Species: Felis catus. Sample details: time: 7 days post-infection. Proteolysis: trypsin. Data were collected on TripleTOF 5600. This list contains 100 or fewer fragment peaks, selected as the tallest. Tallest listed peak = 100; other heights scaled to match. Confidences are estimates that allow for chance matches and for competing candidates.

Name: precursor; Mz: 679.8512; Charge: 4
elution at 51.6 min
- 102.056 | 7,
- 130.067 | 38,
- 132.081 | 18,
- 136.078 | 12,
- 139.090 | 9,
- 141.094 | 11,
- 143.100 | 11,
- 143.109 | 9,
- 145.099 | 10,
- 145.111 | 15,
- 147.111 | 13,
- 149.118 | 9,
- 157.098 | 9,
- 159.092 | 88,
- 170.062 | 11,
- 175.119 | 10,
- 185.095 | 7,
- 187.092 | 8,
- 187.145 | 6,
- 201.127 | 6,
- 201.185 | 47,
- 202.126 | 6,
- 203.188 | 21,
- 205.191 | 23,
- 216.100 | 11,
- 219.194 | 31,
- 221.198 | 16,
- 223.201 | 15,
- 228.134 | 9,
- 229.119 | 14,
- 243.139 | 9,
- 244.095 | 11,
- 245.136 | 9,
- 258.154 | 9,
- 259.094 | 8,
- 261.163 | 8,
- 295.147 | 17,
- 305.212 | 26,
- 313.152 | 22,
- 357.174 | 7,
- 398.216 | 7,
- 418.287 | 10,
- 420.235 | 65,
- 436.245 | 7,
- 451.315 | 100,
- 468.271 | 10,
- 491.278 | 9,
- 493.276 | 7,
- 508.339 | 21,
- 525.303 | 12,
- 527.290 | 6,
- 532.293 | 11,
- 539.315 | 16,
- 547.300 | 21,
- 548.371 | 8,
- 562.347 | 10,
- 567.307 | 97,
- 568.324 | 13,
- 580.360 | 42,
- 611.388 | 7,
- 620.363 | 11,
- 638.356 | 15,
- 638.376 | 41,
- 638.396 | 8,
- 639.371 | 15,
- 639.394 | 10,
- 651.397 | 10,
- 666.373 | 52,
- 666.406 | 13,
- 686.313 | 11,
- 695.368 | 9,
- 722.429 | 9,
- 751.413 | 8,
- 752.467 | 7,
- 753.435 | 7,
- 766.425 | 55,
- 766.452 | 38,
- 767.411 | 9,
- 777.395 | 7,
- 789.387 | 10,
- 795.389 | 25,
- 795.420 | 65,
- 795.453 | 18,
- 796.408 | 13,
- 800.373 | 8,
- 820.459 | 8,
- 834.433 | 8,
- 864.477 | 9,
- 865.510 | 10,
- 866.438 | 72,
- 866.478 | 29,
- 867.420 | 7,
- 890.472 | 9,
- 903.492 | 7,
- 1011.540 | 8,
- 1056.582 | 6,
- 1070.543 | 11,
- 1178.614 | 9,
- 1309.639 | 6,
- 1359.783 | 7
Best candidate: (+304.21)-DFVEAPSQMLENWVWEK(+304.21)
How sure: 0.99
Modifications: an iTRAQ 8-plex tag on the N-terminus and an iTRAQ 8-plex tag on K17
Calculated monoisotopic mass: 2715.3828 Da
Mass error: -2.6 ppm
Bond coverage: 10 of 16
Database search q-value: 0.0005
Source protein: Thimet oligopeptidase (THOP1, A0ABI7YAK7)
Protein positions: 498-514
Protein's organism: Felis catus
Observed mass: 2715.376 Da
Stretches of unproven order: A5-Q8, L10-W13
Ion assignments:
102.06  E immonium
159.09  W immonium
305.21  whole tag
313.15  internal PSQ
357.17  internal LEN
420.24  b1
451.32  y1
539.32  a2
562.35  y2-H2O
567.31  b2
580.36  y2
638.38  a3
666.37  b3
686.31  internal PSQMLE
695.37  y8-H2O++
766.45  y3
777.40  b4-H2O
795.42  b4
865.51  y4
1178.61  b8
1309.64  b9